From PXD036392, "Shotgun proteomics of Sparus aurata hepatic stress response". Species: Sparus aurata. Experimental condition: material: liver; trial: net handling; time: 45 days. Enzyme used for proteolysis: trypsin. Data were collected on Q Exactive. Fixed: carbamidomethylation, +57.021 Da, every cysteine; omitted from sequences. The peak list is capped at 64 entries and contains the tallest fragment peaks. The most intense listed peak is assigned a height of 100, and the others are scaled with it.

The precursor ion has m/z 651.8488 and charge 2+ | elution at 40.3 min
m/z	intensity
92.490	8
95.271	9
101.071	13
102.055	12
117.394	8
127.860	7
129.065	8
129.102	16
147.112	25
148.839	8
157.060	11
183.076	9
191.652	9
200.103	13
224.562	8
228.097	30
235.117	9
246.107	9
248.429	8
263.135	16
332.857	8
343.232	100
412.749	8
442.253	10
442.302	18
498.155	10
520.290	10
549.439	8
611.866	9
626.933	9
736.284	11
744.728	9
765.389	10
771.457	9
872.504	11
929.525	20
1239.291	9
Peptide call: SSAQGTTDIVPVK, probability 0.99
Calculated monoisotopic mass: 1301.6827 Da
Precursor error: +0.3 ppm
Cleavages seen: 7 of 12
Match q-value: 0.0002
Organism: Sparus aurata
Precursor neutral mass: 1301.683 Da
Explained peaks: Q immonium at 101.071 | y(1)-H2O at 129.102 | y(1) at 147.112 | b(2)-H2O at 157.060 | int(AQ) at 200.103 | b(3)-H2O at 228.097 | b(3) at 246.107 | y(3) at 343.232 | y(4) at 442.302 | y(10)-H2O++ at 520.290 | y(7) at 771.457 | y(8) at 872.504 | y(9) at 929.525